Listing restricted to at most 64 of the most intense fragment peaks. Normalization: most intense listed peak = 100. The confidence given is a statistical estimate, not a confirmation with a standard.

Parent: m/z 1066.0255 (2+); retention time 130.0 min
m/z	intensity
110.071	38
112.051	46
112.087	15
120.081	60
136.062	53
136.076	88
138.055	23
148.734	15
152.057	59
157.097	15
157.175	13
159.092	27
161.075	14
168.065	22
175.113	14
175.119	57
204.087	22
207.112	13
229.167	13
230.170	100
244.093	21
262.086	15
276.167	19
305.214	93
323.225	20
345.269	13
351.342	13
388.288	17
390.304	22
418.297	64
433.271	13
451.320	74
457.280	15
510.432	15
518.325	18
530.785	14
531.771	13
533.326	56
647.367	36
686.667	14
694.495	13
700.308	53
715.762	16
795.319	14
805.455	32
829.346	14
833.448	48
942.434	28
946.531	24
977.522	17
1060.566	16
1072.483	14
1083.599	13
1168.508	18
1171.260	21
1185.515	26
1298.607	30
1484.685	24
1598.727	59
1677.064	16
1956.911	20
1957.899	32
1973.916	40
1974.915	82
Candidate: (+304.21)-LDNWLNELETYC(+57.02)TR
How sure: 99%
Mods: a TMTpro tag on the N-terminus and carbamidomethylation on C12; Chemical formula: C87[13C]7H144N22[15N]2O30S; Monoisotopic mass: 2130.0376 Da; Mass error: -0.6 ppm; Share of listed intensity explained: 43%; Bonds covered: 11 of 13; Observed mass: 2130.036 Da; Stretches of unproven order: T10-C12
Matched peaks: immonium R-NH3 112.087; immonium Y 136.076; immonium W 159.092; y1 175.119; y2 276.167; tag ion 305.214; a1 390.304; b1 418.297; b2 533.326; b3 647.367; y5 700.308; a4 805.455; y6 829.346; b4 833.448; y7 942.434; b5 946.531; b6 1060.566; y9 1185.515; y10 1298.607; y11 1484.685; y12 1598.727

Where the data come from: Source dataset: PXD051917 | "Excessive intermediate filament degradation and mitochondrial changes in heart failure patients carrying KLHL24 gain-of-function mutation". Species: Homo sapiens. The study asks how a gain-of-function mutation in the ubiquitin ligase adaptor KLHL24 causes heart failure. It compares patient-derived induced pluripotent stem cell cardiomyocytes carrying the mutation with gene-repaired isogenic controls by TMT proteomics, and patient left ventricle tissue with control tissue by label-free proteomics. The sample was digested using trypsin. Instrument: Orbitrap Exploris 480, HCD.